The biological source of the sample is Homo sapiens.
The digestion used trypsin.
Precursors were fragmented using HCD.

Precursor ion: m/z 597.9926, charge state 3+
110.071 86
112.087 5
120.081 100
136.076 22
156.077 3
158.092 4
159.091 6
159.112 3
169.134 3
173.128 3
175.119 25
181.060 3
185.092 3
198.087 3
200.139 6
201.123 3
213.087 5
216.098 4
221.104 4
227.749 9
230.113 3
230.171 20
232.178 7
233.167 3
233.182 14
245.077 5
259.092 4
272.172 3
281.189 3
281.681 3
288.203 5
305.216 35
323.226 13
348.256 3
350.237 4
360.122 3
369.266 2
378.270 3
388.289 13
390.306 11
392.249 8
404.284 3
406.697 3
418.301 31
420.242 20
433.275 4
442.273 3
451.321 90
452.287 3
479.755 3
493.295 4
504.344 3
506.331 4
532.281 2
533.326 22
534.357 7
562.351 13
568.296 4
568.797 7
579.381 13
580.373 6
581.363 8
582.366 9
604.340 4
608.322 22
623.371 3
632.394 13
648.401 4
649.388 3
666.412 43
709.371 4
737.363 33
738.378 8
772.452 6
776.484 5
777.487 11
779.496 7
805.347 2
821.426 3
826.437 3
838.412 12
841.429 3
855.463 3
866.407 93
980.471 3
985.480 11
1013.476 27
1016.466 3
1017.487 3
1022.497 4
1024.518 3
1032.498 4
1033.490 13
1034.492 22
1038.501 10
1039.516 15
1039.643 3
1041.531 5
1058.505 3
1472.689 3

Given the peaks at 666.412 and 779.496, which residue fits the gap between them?
Observed difference: 113.084. Matching residue: leucine or isoleucine (L/I). Residue mass: 113.084.

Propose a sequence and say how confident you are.
1. (tmtpro)-STDEEFISQK(tmtpro) [99%]

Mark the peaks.
451.321  y1
579.381  y2
666.412  y3
779.496  y4
392.249  b1
493.295  b2
608.322  b3
737.363  b4
866.407  b5
1013.476  b6
562.351  y2-17
281.681  y2-17^2
648.401  y3-18
649.388  y3-17
709.371  a4
838.412  a5
985.480  a6
173.128  IS-28 internal
198.087  SQ-18 internal
201.123  IS internal
216.098  SQ internal
245.077  DE internal
259.092  EE internal
120.081  imm F
305.216  cleaved tag

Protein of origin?
5' exonuclease Apollo (DCLRE1B, Q9H816), residues 437 to 446.

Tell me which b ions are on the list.
b1, b2, b3, b4, b5 and b6.

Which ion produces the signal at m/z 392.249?
m/z 392.249 is labelled b1, which refers to the first residue (S), charge 1+.